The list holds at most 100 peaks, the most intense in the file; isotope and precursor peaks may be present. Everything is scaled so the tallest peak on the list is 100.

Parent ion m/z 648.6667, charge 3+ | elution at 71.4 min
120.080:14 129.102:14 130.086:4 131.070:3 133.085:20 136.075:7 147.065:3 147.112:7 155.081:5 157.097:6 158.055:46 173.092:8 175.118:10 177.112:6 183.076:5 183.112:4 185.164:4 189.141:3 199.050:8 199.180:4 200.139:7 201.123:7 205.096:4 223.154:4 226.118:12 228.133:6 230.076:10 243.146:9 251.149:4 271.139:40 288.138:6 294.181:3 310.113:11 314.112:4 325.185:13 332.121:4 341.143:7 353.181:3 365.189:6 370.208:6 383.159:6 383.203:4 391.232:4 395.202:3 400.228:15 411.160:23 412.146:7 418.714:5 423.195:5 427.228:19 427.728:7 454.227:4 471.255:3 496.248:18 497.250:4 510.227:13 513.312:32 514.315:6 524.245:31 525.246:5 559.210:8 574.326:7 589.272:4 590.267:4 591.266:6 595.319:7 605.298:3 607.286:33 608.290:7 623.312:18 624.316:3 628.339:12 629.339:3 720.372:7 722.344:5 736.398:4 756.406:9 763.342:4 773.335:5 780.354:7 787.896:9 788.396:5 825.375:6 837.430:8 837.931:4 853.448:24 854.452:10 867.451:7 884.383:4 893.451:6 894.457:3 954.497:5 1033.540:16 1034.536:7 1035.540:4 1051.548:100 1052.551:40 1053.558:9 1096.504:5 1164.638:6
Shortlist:
  [Carbamyl]-NLVTGDHIPTPQDLPQR - 99%
Molecular formula: C83H134N26O28
Calculated mass: 1942.9861 Da
Precursor mass error: -4.0 ppm
Bonds covered: 12 of 16
Neutral mass: 1942.978 Da
Peak identities: b1 158.06, y1 175.12, VT-H2O internal 183.11, VT internal 201.12, HI-CO internal 223.15, PQ internal 226.12, a2 243.15, HI internal 251.15, b2 271.14, GDH internal 310.11, PQD internal 341.14, b3-NH3 353.18, b3 370.21, y3-NH3 383.20, y3 400.23, TGDH internal 411.16, y7-NH3^2 418.71, GDHI internal 423.20, y7^2 427.23, y7^2 isotope 427.73, b4-NH3 454.23, b4 471.26, y4 513.31, y4 isotope 514.32, y5 628.34, y5 isotope 629.34, b7 780.35, y14^2 787.90, y14^2 isotope 788.40, y15^2 837.43, y15^2 isotope 837.93, y7 853.45, y7 isotope 854.45, b8 893.45, b8 isotope 894.46, y8 954.50, y9-H2O 1033.54, y9-H2O isotope 1034.54, y9-H2O 2nd isotope 1035.54, y9 1051.55, y9 isotope 1052.55, y9 2nd isotope 1053.56, y10 1164.64

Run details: Organism of origin: Homo sapiens. The peptides result from digestion with trypsin. Precursor fragmentation: HCD.